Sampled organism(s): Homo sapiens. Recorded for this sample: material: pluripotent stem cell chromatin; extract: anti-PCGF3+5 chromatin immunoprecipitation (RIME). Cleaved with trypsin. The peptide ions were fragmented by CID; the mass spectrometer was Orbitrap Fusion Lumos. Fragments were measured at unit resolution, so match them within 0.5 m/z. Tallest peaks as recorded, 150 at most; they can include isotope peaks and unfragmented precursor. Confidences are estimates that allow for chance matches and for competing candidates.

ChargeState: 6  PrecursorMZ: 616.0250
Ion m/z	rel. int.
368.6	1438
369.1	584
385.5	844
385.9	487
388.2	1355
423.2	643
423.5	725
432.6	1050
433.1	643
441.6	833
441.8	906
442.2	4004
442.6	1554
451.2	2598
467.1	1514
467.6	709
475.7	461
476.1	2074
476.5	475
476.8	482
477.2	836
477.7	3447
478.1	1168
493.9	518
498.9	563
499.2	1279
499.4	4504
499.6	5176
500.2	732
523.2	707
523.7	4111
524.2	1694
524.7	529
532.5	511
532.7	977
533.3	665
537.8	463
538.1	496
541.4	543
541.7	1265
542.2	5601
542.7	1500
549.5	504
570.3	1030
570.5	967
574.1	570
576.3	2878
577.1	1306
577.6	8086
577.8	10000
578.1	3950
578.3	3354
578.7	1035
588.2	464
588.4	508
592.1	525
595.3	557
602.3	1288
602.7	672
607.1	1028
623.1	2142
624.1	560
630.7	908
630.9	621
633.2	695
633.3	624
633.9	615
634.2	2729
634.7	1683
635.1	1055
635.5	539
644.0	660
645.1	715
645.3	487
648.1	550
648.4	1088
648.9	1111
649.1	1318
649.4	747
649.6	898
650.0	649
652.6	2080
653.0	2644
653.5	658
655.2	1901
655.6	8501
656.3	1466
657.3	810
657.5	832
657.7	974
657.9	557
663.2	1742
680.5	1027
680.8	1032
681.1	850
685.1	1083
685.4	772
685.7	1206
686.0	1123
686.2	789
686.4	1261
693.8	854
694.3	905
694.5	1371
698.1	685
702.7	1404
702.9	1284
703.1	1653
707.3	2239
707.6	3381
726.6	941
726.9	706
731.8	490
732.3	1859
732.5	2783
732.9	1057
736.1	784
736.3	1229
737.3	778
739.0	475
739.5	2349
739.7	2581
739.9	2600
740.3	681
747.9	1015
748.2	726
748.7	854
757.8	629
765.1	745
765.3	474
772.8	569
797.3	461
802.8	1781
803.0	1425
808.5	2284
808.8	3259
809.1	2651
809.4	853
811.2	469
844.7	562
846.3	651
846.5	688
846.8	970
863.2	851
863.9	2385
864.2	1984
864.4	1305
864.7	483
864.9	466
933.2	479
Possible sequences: {"[+304.2071]-NGFIQSLK[+304.2071]DDPSQSANLLAEAK[+304.2071]K[+304.2071]": 0.98}
Calculated mass: 3690.1099 Da
Error: -0.9 ppm
Intensity explained: 4%
Taxon: Staphylococcus aureus
Observed mass: 3690.106 Da
Residues the ladder does not order: N1-I4, S6-L18, A19-K22
Ions assigned: [(451.2, "y1"), (578.1, "y5^2"), (736.3, "b4"), (864.4, "b5")]